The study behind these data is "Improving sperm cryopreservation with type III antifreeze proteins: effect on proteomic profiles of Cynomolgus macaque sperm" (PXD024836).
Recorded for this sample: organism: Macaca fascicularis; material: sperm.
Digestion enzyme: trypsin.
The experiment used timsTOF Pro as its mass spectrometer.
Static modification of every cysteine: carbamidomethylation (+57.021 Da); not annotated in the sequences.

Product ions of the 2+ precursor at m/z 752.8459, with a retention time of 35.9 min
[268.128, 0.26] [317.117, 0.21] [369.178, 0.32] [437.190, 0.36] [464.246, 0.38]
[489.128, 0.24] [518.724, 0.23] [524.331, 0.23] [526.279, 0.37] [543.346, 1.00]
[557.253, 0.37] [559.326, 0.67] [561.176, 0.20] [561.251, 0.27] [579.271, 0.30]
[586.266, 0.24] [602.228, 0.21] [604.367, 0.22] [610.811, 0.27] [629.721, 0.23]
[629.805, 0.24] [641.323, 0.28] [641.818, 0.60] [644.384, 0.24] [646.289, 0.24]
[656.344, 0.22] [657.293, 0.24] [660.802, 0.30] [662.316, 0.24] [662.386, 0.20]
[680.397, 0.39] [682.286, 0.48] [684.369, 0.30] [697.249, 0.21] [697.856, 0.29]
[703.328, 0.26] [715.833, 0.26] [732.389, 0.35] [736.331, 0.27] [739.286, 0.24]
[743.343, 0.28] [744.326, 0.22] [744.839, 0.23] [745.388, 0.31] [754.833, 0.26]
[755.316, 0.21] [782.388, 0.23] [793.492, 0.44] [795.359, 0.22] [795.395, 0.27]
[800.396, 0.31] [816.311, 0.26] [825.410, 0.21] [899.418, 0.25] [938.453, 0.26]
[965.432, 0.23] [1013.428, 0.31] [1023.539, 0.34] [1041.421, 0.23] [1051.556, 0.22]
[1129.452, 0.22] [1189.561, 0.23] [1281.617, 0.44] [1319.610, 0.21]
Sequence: GQMVEHLMDSVMK
Conf.: leaning, 80%
Other contenders: none of these (doubtful, 20%)
Assigned peaks:
464.246 y4
579.271 y5
682.286 b6
586.266 y10-NH3^2
744.326 parent-NH3^2